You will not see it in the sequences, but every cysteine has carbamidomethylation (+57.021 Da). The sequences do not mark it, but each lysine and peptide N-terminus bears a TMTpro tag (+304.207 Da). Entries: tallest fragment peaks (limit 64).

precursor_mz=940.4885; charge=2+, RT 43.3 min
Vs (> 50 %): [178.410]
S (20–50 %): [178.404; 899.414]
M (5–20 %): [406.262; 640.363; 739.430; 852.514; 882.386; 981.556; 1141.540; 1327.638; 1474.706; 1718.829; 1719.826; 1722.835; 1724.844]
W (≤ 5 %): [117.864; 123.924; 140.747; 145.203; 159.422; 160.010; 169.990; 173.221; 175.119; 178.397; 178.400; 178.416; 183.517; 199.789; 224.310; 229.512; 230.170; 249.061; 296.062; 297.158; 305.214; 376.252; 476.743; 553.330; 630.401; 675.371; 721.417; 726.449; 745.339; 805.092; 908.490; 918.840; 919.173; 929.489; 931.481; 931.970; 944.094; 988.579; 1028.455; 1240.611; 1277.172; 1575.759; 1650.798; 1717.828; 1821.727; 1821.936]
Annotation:
175.119 → y1
305.214 → whole tag
406.262 → b1
553.330 → b2
640.363 → b3
721.417 → b4-18
739.430 → b4
745.339 → y8
852.514 → b5
882.386 → y10-17
899.414 → y10
931.481 → precursor-18(2+)
931.970 → precursor-17(2+)
981.556 → b6
1028.455 → y11
1141.540 → y12
1240.611 → y13
1327.638 → y14
1474.706 → y15
Top hit: TFSVLEPGGPGGCAAR
Confidence: 99%
Chemical formula: C75[13C]7H131N21[15N]2O25S
Precursor error: +2.2 ppm
Bond coverage: 8 of 15
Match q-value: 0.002
Source protein: N-acetylglucosamine-1-phosphodiester alpha-N-acetylglucosaminidase (NAGPA, Q9UK23)
Organism: Homo sapiens
Observed mass: 1878.962 Da
Stretches of unproven order: P7-G8, G9-A15

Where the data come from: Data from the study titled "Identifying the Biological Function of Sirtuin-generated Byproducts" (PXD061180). Source organism: Homo sapiens. Experimental condition: strain: HCT116; material: cell lysate; extract: soluble fraction after 48-58 °C heat gradient; multiplexed treatments: water control, O-acetyl-ADP-ribose, ADP-ribose, nicotinamide, NAD, AMP (1 mM each). Digestion of the proteins employed trypsin. Instrument = Orbitrap Fusion Lumos; fragmentation = HCD.